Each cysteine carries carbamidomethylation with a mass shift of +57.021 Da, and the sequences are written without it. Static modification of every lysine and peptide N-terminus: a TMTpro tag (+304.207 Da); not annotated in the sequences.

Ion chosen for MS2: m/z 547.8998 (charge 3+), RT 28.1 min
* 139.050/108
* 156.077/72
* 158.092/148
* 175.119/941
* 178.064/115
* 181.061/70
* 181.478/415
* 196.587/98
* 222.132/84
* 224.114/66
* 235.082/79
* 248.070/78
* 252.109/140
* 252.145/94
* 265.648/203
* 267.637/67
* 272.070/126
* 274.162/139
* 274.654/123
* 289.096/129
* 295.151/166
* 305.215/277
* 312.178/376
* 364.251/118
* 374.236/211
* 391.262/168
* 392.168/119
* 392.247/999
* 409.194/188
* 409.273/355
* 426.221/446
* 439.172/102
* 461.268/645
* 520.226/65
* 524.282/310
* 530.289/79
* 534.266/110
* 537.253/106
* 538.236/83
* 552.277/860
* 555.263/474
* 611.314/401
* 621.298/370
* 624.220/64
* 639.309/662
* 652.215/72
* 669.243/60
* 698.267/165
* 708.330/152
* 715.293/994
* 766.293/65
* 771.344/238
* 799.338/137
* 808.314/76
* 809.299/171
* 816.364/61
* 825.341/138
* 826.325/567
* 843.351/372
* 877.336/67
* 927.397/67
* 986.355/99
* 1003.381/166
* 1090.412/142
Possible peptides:
1. SCSCQCENHR, probability 99%
Modified residues: only the fixed ones; Theoretical neutral mass: 1640.6778 Da; Matched intensity: 71%; Bond coverage: 9 of 9; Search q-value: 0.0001; Protein: Integrin beta-8 (Itgb8, Q0VBD0); Protein's organism: Mus musculus; Observed mass: 1640.678 Da; Residues the ladder does not order: none
Identified fragments:
- 158.092: y1-NH3
- 175.119: y1
- 224.114: internal NH-CO
- 248.070: internal CS
- 252.109: internal NH
- 289.096: internal CQ
- 295.151: y2-NH3
- 305.215: intact tag
- 312.178: y2
- 364.251: a1
- 392.247: b1
- 409.194: y3-NH3
- 426.221: y3
- 524.282: a2
- 534.266: b2-H2O
- 537.253: y4-H2O
- 538.236: y4-NH3
- 552.277: b2
- 555.263: y4
- 611.314: a3
- 621.298: b3-H2O
- 639.309: b3
- 698.267: y5-NH3
- 715.293: y5
- 771.344: a4
- 799.338: b4
- 825.341: y6-H2O
- 826.325: y6-NH3
- 843.351: y6
- 927.397: b5
- 986.355: y7-NH3
- 1003.381: y7
- 1090.412: y8

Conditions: Organisms in this study: Homo sapiens and Mus musculus. Recorded for this sample: run type: fraction series; material: hippocampus; tmt channels: wild type and Crbn knockout mice (4 each); fraction: 7. Proteolysis: trypsin. These are HCD spectra acquired on Orbitrap Eclipse.